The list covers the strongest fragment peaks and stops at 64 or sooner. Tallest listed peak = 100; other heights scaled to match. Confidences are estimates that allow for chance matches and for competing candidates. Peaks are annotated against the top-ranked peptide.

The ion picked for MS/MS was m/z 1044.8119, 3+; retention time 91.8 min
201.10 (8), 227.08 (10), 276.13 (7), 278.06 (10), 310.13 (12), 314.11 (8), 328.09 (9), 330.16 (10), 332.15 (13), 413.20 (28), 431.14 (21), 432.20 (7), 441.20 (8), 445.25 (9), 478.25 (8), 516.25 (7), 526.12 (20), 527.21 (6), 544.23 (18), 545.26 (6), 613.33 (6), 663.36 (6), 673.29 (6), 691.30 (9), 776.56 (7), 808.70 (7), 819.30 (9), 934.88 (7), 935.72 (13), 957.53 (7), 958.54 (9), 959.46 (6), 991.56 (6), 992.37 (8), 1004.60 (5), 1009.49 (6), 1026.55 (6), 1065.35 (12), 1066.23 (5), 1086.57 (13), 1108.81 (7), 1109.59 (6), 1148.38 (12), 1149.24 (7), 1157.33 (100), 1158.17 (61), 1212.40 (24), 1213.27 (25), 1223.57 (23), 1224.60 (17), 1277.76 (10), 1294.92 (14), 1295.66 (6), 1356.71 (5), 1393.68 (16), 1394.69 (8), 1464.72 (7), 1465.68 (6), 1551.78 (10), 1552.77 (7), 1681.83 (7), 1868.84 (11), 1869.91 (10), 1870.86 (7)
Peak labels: 278.06 -> y2 +MK | 478.25 -> y4 +SI | 957.53 -> y8 | 1086.57 -> y9 +E | 1223.57 -> y10 +H | 1393.68 -> y12 +GI | 1464.72 -> y13 +A | 1551.78 -> y14 +S | 776.56 -> y14^2+ | 1868.84 -> y17 +GME | 991.56 -> y18^2+ +I | 1065.35 -> y19^2+ +F | 1108.81 -> y20^2+ +S | 1157.33 -> y21^2+ +P | 1294.92 -> y23^2+ +FQ | 201.10 -> b2 +CP | 330.16 -> b3 +E | 431.14 -> b4 +T | 544.23 -> b5 +L | 691.30 -> b6 +F | 819.30 -> b7 +Q | 413.20 -> b4-H2O | 673.29 -> b6-H2O | 516.25 -> a5 | 663.36 -> a6 | 432.20 -> b4 isotope | 545.26 -> b5 isotope | 1224.60 -> y10 isotope | 1394.69 -> y12 isotope | 1465.68 -> y13 isotope | 1552.77 -> y14 isotope | 1869.91 -> y17 isotope
Best match: CPETLFQPSFIGMESAGIHETTYNSIMK with an M+1 precursor 0.40 or CPETLFQ[+0.9840]PSFIGMESAGIHETTYNSIMK 0.15 or CPETLFQPSFIGMESAGIHETTYN[+0.9840]SIMK 0.05

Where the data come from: The sample derives from Homo sapiens. Experimental condition: material: skeletal muscle biopsy; clinical group: healthy (no neuromuscular disorder); extract: whole tissue protein lysate, tryptic digest. Digested with trypsin. Spectra from Orbitrap Fusion Lumos, fragmentation method HCD. Low-resolution MS/MS; allow 0.5 m/z on fragment masses.